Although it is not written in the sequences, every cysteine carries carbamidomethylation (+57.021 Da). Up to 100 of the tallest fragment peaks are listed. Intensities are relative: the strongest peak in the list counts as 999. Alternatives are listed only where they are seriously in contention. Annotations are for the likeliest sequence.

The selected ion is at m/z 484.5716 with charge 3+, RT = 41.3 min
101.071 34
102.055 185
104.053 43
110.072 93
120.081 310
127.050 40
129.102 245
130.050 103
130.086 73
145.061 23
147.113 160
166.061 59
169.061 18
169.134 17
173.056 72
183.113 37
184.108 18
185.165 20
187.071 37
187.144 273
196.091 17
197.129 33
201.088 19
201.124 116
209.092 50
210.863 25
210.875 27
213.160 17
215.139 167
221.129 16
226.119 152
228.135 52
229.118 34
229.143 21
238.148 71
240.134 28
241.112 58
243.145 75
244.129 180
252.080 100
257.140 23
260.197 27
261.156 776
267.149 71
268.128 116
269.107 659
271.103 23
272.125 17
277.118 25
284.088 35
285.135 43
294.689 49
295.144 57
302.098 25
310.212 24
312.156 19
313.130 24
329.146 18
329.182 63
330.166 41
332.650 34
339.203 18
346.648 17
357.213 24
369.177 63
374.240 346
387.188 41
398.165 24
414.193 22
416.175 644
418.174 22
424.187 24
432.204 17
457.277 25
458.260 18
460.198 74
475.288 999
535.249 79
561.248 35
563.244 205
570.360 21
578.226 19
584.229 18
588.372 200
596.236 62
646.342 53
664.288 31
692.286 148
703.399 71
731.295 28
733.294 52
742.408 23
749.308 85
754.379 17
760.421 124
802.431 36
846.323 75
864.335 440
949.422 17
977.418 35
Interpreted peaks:
| m/z | ion |
|---|---|
| 147.113 | y1 +K |
| 261.156 | y2 +N |
| 374.240 | y3 +I |
| 475.288 | y4 +T |
| 238.148 | y4^2+ |
| 588.372 | y5 +I |
| 294.689 | y5^2+ |
| 703.399 | y6 +D |
| 760.421 | y7 +G |
| 269.107 | b2 +MH |
| 416.175 | b3 +F |
| 563.244 | b4 +F |
| 692.286 | b5 +E |
| 346.648 | b5^2+ |
| 749.308 | b6 +G |
| 864.335 | b7 +D |
| 977.418 | b8 +I |
| 129.102 | y1-H2O |
| 130.086 | y1-NH3 |
| 243.145 | y2-H2O |
| 244.129 | y2-NH3 |
| 357.213 | y3-NH3 |
| 457.277 | y4-H2O |
| 458.260 | y4-NH3 |
| 229.143 | y4-H2O^2+ |
| 570.360 | y5-H2O |
| 742.408 | y7-H2O |
| 398.165 | b3-H2O |
| 731.295 | b6-H2O |
| 846.323 | b7-H2O |
| 241.112 | a2 |
| 535.249 | a4 |
| 664.288 | a5 |
| 949.422 | a8 |
| 145.061 | internal GD-CO |
| 169.061 | internal EG-H2O |
| 173.056 | internal GD |
| 187.071 | internal EG |
| 187.144 | internal IT-CO |
| 197.129 | internal IT-H2O |
| 201.124 | internal DI-CO |
| 215.139 | internal IT |
| 228.135 | internal IN |
| 229.118 | internal DI |
| 257.140 | internal HF-CO |
| 267.149 | internal FF-CO |
| 277.118 | internal FE |
| 284.088 | internal EGD-H2O |
| 285.135 | internal HF |
| 295.144 | internal FF |
| 302.098 | internal EGD |
| 312.156 | internal DIT-H2O |
| 329.182 | internal TIN |
| 330.166 | internal DIT |
| 387.188 | internal GDIT |
| 424.187 | internal FFE |
| 432.204 | internal HFF |
| 561.248 | internal HFFE |
| 102.055 | imm E |
| 104.053 | imm M |
| 110.072 | imm H |
| 120.081 | imm F |
Best candidate: MHFFEGDITINK - 0.99
Mods: none
Error: +1.0 ppm
Explained intensity: 84%
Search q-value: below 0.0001
Order not fixed by the main ion series: M1-H2

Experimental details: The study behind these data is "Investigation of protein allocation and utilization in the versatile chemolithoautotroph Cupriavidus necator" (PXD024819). The sample under study is from Cupriavidus necator H16. The sample: strain: H16 (DSM 428); genome: GCA_000009285.2; material: whole cells; setting: chemostat steady state; medium: minimal medium, ammonium limitation (fructose carbon source); dilution rate: 0.25 per hour. Peptides were produced with trypsin as the protease. Tandem mass spectra were obtained on Q Exactive HF by means of HCD fragmentation.